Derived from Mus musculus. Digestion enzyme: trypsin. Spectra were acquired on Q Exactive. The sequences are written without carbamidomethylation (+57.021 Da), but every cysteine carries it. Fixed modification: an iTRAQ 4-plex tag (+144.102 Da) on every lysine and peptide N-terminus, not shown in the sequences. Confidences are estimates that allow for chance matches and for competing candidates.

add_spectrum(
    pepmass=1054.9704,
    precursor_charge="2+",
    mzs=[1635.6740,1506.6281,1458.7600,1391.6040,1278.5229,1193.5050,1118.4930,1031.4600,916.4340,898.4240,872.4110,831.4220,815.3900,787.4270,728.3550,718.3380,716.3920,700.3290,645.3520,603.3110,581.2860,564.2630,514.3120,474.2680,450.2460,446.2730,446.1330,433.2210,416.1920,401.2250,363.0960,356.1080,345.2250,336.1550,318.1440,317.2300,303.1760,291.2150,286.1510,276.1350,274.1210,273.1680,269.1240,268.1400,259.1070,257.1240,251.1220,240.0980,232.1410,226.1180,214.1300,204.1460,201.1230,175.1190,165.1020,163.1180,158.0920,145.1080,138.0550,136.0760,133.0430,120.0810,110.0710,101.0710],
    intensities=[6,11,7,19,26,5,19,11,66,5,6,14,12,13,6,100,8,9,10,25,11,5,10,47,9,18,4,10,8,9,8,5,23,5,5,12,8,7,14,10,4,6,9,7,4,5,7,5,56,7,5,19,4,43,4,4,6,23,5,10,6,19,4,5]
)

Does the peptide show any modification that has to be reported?
None to report.

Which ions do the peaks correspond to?
718.3380 = b5, 916.4340 = y7, 232.1410 = b1, 474.2680 = b3, 175.1190 = y1, 1278.5229 = y10, 603.3110 = b4, 345.2250 = b2, 145.1080 = tag ion, 1118.4930 = y9, 120.0810 = imm F, 1391.6040 = y11, 204.1460 = a1, 446.2730 = a3, 831.4220 = b6, 286.1510 = y2-NH3, 317.2300 = a2, 815.3900 = y6, 1506.6281 = y12, 581.2860 = y4, 1031.4600 = y8, 433.2210 = y3-NH3, 276.1350 = int FQ, 700.3290 = b5-H2O, 450.2460 = y3, 363.0960 = int CSD, 303.1760 = y2, 158.0920 = y1-NH3, 133.0430 = imm C(cam), 1635.6740 = y13, 728.3550 = y5, 336.1550 = int TSF, 898.4240 = y7-H2O, 1193.5050 = b9, 318.1440 = int TSF-H2O, 101.0710 = imm Q, 564.2630 = y4-NH3, 274.1210 = int IC

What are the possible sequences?
SLEEDICSDTSFMFQR
Match confidence: almost certain, 99%
Other possibilities: none close

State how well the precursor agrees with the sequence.
The deviation from the calculated m/z of 1054.9729 is -2.4 ppm.